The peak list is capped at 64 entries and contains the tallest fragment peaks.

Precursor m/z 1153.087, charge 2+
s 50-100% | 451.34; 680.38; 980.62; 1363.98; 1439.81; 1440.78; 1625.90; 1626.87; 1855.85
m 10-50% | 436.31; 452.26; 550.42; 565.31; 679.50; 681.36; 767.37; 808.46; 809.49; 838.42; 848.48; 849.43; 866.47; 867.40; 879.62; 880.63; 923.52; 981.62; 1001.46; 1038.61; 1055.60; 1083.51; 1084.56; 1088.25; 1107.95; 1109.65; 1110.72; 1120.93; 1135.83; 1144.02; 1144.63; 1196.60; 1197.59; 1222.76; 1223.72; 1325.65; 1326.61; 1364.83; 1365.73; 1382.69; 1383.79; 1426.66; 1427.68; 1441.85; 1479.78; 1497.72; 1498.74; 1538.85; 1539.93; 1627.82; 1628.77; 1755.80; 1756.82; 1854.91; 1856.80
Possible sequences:
- [TMTpro]-MEDSVGC[Carbamidomethyl]LETAEEVK[TMTpro] 0.99
Chemical formula: C84[13C]14H163N19[15N]4O35S2; Calculated mass: 2304.1474 Da; Intensity explained: 79%; Bond coverage: 14 of 14; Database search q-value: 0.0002; Protein match: Myosin-9 (MYH9, P35579); Protein positions: 1373-1387; Protein's organism: Homo sapiens; Measured neutral mass: 2304.159 Da; Stretches of unproven order: none
Fragment annotation: b1 at 436.31, y1 at 451.34, y1 M+1 at 452.26, y2 at 550.42, b2 at 565.31, y3 at 679.50, b3 at 680.38, b3 M+1 at 681.36, b4 at 767.37, y4 at 808.46, y4 M+1 at 809.49, a5 at 838.42, b5-H2O at 848.48, b5 at 866.47, b5 M+1 at 867.40, y5 at 879.62, y5 M+1 at 880.63, b6 at 923.52, y6 at 980.62, y6 M+1 at 981.62, b7 at 1083.51, b7 M+1 at 1084.56, y7 at 1109.65, y7 M+1 at 1110.72, prec-H2O++ at 1144.02, b8 at 1196.60, b8 M+1 at 1197.59, y8 at 1222.76, y8 M+1 at 1223.72, b9 at 1325.65, b9 M+1 at 1326.61, y9 at 1382.69, y9 M+1 at 1383.79, b10 at 1426.66, y10 at 1439.81, y10 M+1 at 1440.78, b11-H2O at 1479.78, b11 at 1497.72, b11 M+1 at 1498.74, y11 at 1538.85, y11 M+1 at 1539.93, y12 at 1625.90, b12 at 1626.87, b12 M+1 at 1627.82, b13 at 1755.80, b13 M+1 at 1756.82, b14 at 1854.91

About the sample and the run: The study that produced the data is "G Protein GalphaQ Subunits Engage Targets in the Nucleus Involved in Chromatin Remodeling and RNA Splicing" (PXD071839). Sample species: Homo sapiens. Conditions of this sample: strain: HEK293A; material: cells; extract: streptavidin pulldown of biotinylated proteins; multiplexed conditions: Galphaq(Q209L)-TurboID, Galphaq(wild type)-TurboID, TurboID-CaaX control. The digest was prepared with trypsin. The peptide ions were fragmented by CID; the mass spectrometer was Orbitrap Fusion. Fragment m/z values are accurate only to about 0.5.